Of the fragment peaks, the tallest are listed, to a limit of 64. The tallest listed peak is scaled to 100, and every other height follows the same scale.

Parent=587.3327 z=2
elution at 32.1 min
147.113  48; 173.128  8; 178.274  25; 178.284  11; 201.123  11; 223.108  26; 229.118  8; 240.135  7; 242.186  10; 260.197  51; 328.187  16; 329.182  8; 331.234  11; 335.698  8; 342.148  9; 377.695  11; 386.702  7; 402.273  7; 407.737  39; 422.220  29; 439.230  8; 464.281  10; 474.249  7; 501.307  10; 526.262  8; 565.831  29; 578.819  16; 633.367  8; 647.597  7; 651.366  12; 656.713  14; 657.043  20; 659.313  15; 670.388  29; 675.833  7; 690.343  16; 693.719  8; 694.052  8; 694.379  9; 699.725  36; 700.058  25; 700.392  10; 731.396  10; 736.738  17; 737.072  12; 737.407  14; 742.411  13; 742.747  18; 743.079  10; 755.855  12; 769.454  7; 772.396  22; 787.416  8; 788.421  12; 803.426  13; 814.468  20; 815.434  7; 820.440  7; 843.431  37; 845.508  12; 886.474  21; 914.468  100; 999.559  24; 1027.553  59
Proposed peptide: (carb)-ERSGVSLAALK, probability 0.60 or something else, probability 0.40
Measured neutral mass: 1172.651 Da
Peak annotations:
914.468 b9
1027.553 b10
260.197 y2
147.113 y1
843.431 b8
422.220 b8^2+
999.559 a10
772.396 b7
886.474 a9
578.819 p-NH3^2+
659.313 b6
845.508 y9
331.234 y3
377.695 b7-H2O^2+
242.186 y2-H2O
501.307 y10^2+
402.273 y4
815.434 a8
386.702 b7^2+

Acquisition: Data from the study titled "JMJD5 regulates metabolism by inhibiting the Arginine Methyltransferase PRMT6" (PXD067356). The study's record names Homo sapiens and Mus musculus. Sample conditions: genotype: JMJD5 wild type. Proteolytic enzyme: trypsin. Mass spectrometer: Orbitrap Fusion Lumos. Fragmentation method: HCD.